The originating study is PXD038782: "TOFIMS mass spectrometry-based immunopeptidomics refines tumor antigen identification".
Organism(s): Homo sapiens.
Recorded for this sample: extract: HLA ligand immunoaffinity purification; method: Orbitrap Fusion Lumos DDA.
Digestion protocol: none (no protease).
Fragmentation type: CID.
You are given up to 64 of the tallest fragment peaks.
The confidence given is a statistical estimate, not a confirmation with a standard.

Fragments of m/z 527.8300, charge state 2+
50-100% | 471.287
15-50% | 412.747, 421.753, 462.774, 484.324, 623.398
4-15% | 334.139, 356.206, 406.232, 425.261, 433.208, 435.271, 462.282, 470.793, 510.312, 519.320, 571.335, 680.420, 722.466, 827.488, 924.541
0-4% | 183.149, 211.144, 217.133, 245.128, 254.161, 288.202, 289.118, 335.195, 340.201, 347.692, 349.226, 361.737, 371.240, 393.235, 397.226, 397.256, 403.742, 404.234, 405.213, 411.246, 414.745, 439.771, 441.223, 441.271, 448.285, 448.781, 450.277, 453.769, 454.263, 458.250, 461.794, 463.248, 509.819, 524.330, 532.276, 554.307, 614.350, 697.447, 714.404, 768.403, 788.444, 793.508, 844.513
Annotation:
183.149,a2
211.144,b2
217.133,internal PF-CO
245.128,internal PF
254.161,internal RP
340.201,b3-H2O
349.226,y6++
397.226,b4-H2O
403.742,b7-H2O++
404.234,b7-NH3++
412.747,b7++
453.769,b8-NH3++
458.250,internal PFGR
462.282,b8++
462.774,y8-NH3++
471.287,y8++
484.324,y4
519.320,parent-NH3++
554.307,b5-NH3
571.335,b5
623.398,y5-NH3
680.420,y6-NH3
697.447,y6
827.488,y7-NH3
844.513,y7
924.541,y8-NH3
Hits:
* LPFGRPRVL - 99%
Chemical formula: C50H83N15O10 | Precursor error: +0.7 ppm | Matched intensity: 70% | Organism: Homo sapiens | Measured neutral mass: 1053.645 Da | Stretches of unproven order: G4-R5, P6-R7